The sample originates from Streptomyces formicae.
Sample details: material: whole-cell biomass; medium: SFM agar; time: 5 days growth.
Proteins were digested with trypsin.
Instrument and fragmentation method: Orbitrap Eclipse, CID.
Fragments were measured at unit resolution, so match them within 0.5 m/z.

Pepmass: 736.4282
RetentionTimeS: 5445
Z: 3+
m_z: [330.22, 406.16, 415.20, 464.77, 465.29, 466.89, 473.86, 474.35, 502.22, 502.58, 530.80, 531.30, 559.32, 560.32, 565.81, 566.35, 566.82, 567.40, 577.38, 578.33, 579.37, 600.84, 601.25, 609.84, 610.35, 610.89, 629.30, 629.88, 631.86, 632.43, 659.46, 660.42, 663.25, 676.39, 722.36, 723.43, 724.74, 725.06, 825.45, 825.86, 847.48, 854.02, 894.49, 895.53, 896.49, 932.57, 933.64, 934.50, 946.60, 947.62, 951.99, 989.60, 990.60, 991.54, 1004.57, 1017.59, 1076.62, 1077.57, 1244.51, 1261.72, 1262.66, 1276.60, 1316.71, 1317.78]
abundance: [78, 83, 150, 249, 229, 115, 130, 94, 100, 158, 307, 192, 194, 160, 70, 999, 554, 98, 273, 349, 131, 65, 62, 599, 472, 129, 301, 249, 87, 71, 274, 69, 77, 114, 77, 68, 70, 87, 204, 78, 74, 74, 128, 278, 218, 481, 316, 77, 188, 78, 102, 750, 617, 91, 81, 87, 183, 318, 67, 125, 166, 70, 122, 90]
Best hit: [TMTpro]-QLISTVGGASGPLYGTLLR
Confidence in the match: high
Close rivals: none in contention
Mods: a TMTpro tag on the N-terminus | Calculated monoisotopic mass: 2206.2646 Da | Explained intensity: 41% | Backbone bonds with an ion: 7 of 18 | Protein match: Phosphoenolpyruvate-dihydroxyacetone phosphotransferase, ADP-binding subunit DhaL (KY5_0812, A0A291Q251) | Location: 70-88 | Species: Streptomyces formicae | Stretches of unproven order: Q1-I3, S4-T5, G7-A9, P12-Y14, G15-R19
Ion assignments: [(330.22, "b_3^2"), (466.89, "y_8^2"), (502.22, "y_4 or b_7^2"), (559.32, "y_5"), (566.35, "b_9^2"), (600.84, "b_10-H2O^2"), (609.84, "b_10^2"), (629.30, "b_11-H2O^2"), (659.46, "b_3"), (660.42, "b_3 isotope"), (825.45, "b_14^2"), (847.48, "b_5"), (932.57, "y_8"), (933.64, "y_8 isotope"), (946.60, "b_6"), (947.62, "b_6 isotope"), (989.60, "y_9"), (1076.62, "y_10"), (1261.72, "y_13")]